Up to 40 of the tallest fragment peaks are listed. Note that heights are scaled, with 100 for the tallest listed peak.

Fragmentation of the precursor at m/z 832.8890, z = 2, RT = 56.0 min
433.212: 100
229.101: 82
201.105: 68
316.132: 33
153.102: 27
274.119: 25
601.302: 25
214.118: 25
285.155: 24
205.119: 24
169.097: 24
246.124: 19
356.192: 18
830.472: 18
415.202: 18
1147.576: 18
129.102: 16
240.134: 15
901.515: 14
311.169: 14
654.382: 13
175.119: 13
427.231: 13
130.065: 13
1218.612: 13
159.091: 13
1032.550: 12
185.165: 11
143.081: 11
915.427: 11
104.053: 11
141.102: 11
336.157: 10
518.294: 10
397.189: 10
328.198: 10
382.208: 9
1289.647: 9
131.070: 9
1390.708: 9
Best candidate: AAAAAAGGGYTAMPAPMSV
Reliability: very high
Competing matches: none
Formula: C71H113N19O23S2; Precursor error: -3.8 ppm; Explained intensity: 41%; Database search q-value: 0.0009; Measured neutral mass: 1663.763 Da; Cleavage: one end was not made by the enzyme
Fragment ions: 433.212 (y4), 316.132 (int(PMS)), 601.302 (y6), 214.118 (b3), 285.155 (b4), 205.119 (y2), 356.192 (b5), 415.202 (y4-H2O), 427.231 (b6), 143.081 (b2), 915.427 (b12-H2O), 104.053 (imm M), 336.157 (y3), 397.189 (int(MPAP)), 328.198 (a5)

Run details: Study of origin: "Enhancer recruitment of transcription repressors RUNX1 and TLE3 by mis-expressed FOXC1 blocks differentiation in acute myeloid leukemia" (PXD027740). The sample under study is from Homo sapiens. Sample details: clinical group: acute myeloid leukemia; treatment: FOXC1 antibody pull-down; extract: RIME immunoprecipitate. Protein cleavage by trypsin. Instrument: Q Exactive, HCD.